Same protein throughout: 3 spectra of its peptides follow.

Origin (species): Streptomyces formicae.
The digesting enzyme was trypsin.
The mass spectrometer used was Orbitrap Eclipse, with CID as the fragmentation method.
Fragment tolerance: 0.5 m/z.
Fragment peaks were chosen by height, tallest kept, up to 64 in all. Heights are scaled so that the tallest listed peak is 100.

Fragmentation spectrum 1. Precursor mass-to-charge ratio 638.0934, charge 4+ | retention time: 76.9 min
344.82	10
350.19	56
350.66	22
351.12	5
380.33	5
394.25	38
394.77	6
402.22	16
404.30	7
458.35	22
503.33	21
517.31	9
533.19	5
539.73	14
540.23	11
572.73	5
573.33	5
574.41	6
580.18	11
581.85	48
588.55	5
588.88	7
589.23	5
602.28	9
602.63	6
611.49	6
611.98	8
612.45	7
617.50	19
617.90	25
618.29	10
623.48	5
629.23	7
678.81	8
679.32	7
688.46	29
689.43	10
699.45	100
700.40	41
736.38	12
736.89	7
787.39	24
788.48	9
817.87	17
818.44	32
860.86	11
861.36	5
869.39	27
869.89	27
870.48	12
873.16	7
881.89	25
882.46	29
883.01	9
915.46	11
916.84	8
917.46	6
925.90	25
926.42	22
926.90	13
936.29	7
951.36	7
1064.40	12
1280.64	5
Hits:
1. (+304.21)-VINGVQYDSPTSDGLPVTGIGR 0.99
Ions assigned:
402.22 y4
503.33 y5
602.28 y6
699.45 y7
350.19 y7++
678.81 y14++
736.38 y15++
817.87 y16++
881.89 y17++
404.30 b1
517.31 b2
688.46 b4
787.39 b5
394.25 b5++
915.46 b6
1280.64 b9
925.90 b15++
869.39 y9 or b14++
689.43 b4 iso1
700.40 y7 iso1
788.48 b5 iso1

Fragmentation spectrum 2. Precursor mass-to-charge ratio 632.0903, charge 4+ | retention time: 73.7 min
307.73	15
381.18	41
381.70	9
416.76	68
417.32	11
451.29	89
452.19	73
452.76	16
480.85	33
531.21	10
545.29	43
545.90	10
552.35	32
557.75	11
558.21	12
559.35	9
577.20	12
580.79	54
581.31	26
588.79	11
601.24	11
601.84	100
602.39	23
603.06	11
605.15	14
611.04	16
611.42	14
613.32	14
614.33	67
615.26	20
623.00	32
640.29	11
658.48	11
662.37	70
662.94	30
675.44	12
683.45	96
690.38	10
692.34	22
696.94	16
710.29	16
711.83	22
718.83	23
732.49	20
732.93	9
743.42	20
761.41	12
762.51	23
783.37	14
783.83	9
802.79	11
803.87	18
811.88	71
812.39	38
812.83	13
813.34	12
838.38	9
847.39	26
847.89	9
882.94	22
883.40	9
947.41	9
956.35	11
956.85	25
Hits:
1. (+304.21)-NGTLAAAGELYGTTSAEYK(+304.21) 0.99
Ions assigned:
451.29 y1
614.33 y2
743.42 y3
552.35 y7++
580.79 y8++
662.37 y9++
718.83 y10++
783.37 y11++
811.88 y12++
577.20 b3
690.38 b4
761.41 b5
545.29 b9++
601.84 b10++
683.45 b11++
711.83 b12++
762.51 b13++
847.39 y13++ or b15-H2O++
882.94 y14++ or b16-H2O++
615.26 y2 iso1

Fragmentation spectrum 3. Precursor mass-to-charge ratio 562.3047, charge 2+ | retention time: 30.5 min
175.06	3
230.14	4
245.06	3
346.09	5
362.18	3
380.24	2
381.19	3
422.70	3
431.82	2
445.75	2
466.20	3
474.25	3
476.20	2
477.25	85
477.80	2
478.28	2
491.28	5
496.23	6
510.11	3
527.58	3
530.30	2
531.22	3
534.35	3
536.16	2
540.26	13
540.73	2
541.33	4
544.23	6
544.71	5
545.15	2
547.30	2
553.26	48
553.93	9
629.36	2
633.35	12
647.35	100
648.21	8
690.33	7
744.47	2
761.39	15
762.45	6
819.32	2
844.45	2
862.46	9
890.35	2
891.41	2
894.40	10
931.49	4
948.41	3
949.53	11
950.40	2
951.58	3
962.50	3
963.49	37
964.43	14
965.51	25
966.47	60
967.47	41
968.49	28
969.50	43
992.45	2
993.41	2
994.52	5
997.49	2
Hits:
1. (+304.21)-GDGVGATSR 0.99
Ions assigned:
175.06 y1
491.28 y5
647.35 y7
362.18 b1
477.25 b2
534.35 b3
633.35 b4
690.33 b5
761.39 b6
862.46 b7
949.53 b8
245.06 y2-NH3
346.09 y3-NH3
474.25 y5-NH3
629.36 y7-H2O
844.45 b7-H2O
931.49 b8-H2O
553.26 precursor-H2O++
648.21 y7 iso1
950.40 b8 iso1

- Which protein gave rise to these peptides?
  Neutral metalloproteinase (KY5_5586c, A0A291QGJ2).

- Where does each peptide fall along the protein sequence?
  GDGVGATSR (320-328), VINGVQYDSPTSDGLPVTGIGR (476-497), NGTLAAAGELYGTTSAEYK (523-541).

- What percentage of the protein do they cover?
  Of 677 residues, they cover 50 (7%).